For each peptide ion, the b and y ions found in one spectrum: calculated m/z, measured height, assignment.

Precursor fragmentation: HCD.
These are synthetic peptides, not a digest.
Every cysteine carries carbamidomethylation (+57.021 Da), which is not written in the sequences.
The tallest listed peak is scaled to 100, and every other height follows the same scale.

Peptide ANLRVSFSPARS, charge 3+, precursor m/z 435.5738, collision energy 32
850.442=10 = y8
788.441=9 = b7
751.373=8 = y7
664.341=11 = y6
641.373=13 = b6
617.339=53 = y11 2+
560.317=51 = y10 2+
517.273=50 = y5
503.775=16 = y9 2+
455.272=9 = b4
438.240=7 = b8 2+
430.241=100 = y4
333.188=19 = y3
259.140=4 = y5 2+
215.624=28 = y4 2+
186.087=10 = b2
106.050=8 = y1

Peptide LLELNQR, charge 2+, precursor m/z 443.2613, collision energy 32
772.431=27 = y6
659.347=100 = y5
530.305=34 = y4
417.220=12 = y3
356.218=2 = b3
303.178=3 = y2
227.175=16 = b2
175.119=6 = y1

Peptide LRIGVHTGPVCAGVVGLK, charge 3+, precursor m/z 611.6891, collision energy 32
1318.705=1 = b13
1157.635=15 = y12
1056.587=45 = y11
1030.616=6 = b10
999.566=43 = y10
902.513=25 = y9
843.977=5 = b17 2+
834.494=35 = b8
803.444=90 = y8
787.435=31 = b16 2+
782.437=5 = y16 2+
777.473=13 = b7
758.924=13 = b15 2+
725.895=3 = y15 2+
709.390=61 = b14 2+
676.425=72 = b6
659.856=100 = b13 2+
647.850=7 = y13 2+
643.414=39 = y7
631.345=20 = b12 2+
595.827=22 = b11 2+
579.321=11 = y12 2+
572.377=29 = y6
539.366=59 = b5
528.797=16 = y11 2+
515.811=34 = b10 2+
515.355=4 = y5
500.286=55 = y10 2+
466.277=30 = b9 2+
440.298=4 = b4
417.751=54 = b8 2+
416.287=31 = y4
402.226=2 = y8 2+
389.240=45 = b7 2+
383.277=1 = b3
338.716=68 = b6 2+
317.218=43 = y3
270.192=6 = b2
260.197=11 = y2
147.113=44 = y1

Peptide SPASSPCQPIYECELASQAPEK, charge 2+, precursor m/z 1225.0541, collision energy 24
1790.772=7 = b16
1762.832=7 = y15
1634.773=56 = y14
1424.636=16 = y12
1317.578=5 = b12
1261.573=14 = y11
1188.535=7 = b11
1181.538=7 = y21 2+
1133.012=9 = y20 2+
1132.530=12 = y10
1097.493=16 = y19 2+
1053.977=30 = y18 2+
1025.472=14 = b10
1010.461=100 = y17 2+
843.457=5 = y8
815.335=28 = b8
730.373=7 = y7
687.277=2 = b7
659.336=19 = y6
444.245=12 = y4
430.193=12 = b5
373.208=30 = y3
343.161=2 = b4
256.129=2 = b3

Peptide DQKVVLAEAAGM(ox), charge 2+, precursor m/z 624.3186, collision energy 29
1082.584=9 = b11
1025.563=17 = b10
1004.544=6 = y10
954.525=16 = b9
883.488=13 = b8
777.381=3 = y8
754.446=15 = b7
683.409=17 = b6
678.313=15 = y7
570.325=23 = b5
565.229=19 = y6
541.796=2 = b11 2+
494.192=15 = y5
477.766=9 = b9 2+
471.256=22 = b4
442.248=8 = b8 2+
372.188=7 = b3
365.149=26 = y4
294.112=43 = y3
244.093=9 = b2
223.075=100 = y2
166.053=58 = y1

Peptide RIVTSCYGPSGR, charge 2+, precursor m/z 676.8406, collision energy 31
1196.573=100 = y11
1178.562=42 = b11
1121.541=25 = b10
1083.489=67 = y10
984.420=50 = y9
937.456=92 = b8
883.373=33 = y8
880.435=42 = b7
796.341=17 = y7
717.371=33 = b6
636.310=25 = y6
473.247=25 = y5
470.309=8 = b4
416.225=17 = y4
369.261=17 = b3
270.192=17 = b2
232.140=17 = y2
175.119=67 = y1

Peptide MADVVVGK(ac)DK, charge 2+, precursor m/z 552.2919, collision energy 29
972.536=37 = y9
901.499=77 = y8
786.472=29 = y7
687.404=100 = y6
615.317=2 = b6
588.335=87 = y5
516.249=16 = b5
489.267=61 = y4
432.245=8 = y3
417.180=29 = b4
344.205=1 = y6 2+
318.112=73 = b3
262.140=7 = y2
203.085=34 = b2